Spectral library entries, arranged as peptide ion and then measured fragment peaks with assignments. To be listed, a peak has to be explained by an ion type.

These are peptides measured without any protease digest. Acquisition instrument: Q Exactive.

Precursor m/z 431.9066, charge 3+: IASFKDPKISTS
157.13 523 a2
159.08 37 int. AS
185.13 335 b2
189.09 300 y2-H2O
207.10 151 y2
207.11 472 int. SF-CO
226.15 411 int. PK
235.11 57 int. SF
244.13 57 int. KD
276.12 89 y3-H2O
276.17 200 int. FK
294.13 53 y3
339.24 450 int. PKI
341.18 62 int. KDP
363.20 40 int. SFK
391.20 72 int. FKD
426.27 77 int. PKIS
434.24 46 int. ASFK
438.25 50 y8^2
454.27 45 int. DPKI
478.23 431 int. SFKD
527.32 230 int. PKIST
535.31 67 y5
546.29 50 y10-H2O^2
555.30 51 y10^2
590.81 245 y11^2
614.35 141 y6-H2O
632.36 999 y6
644.34 79 b6-H2O
662.35 173 b6
747.39 71 y7
875.48 86 y8
887.50 162 b8
1004.54 68 y9-H2O
Estimated probability: 99%

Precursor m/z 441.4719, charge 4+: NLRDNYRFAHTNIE
148.06 514 y1
200.14 175 a2
429.88 369 b10^3
463.57 261 b11^3
466.74 199 b7^2
499.26 284 b4
501.58 479 b12^3
540.28 131 b8^2
567.28 120 b9-NH3^2
575.79 999 b9^2
635.81 136 b10-NH3^2
644.32 901 b10^2
685.84 264 b11-H2O^2
694.85 124 b11^2
743.36 157 b12-NH3^2
751.87 552 b12^2
1133.55 89 b9-NH3
Estimated probability: 98%